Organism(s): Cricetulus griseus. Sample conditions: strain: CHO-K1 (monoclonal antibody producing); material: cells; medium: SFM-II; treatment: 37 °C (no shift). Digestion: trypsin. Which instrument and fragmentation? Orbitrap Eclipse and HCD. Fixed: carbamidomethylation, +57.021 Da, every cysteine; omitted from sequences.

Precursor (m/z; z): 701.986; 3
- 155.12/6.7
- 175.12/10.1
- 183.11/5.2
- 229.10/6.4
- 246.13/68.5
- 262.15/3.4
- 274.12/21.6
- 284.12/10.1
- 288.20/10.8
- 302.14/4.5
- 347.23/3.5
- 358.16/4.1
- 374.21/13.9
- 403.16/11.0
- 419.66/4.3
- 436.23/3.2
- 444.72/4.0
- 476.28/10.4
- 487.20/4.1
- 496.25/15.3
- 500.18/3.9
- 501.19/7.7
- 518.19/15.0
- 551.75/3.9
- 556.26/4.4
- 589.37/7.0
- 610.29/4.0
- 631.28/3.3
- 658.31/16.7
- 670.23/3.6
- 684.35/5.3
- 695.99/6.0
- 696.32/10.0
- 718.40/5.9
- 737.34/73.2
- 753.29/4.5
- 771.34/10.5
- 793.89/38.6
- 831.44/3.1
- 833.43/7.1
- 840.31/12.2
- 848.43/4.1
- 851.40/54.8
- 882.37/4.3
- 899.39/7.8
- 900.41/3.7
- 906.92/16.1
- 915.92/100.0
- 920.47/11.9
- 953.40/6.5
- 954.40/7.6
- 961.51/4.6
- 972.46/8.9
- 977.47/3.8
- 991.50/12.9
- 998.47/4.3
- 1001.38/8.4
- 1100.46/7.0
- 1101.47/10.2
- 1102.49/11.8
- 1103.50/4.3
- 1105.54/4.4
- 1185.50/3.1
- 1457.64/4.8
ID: CLEDLASGRPGCGELDAQR
P(correct): 0.99
Other contenders: -
Mods: only the fixed ones | Calculated monoisotopic mass: 2102.9473 Da | Share of listed intensity explained: 65% | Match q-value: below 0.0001 | Source protein: Nuclear pore complex protein Nup85 (Nup85, A0A9J7GBW9) | Organism: Cricetulus griseus | Neutral mass: 2102.936 Da | Residues the ladder does not order: A6-S7, G8-R9, P10-D16, A17-Q18
Assignments:
- 175.12: y1
- 246.13: a2
- 274.12: b2
- 358.16: internal LED
- 374.21: y3
- 403.16: b3
- 500.18: b4-H2O
- 518.19: b4
- 551.75: y10 2+
- 658.31: y12 2+
- 695.99: prec-H2O 3+
- 696.32: prec-H2O 3+ iso1
- 737.34: y14 2+
- 771.34: b7-H2O
- 793.89: y15 2+
- 851.40: y16 2+
- 906.92: y17-H2O 2+
- 915.92: y17 2+
- 972.46: y18 2+
- 1102.49: y10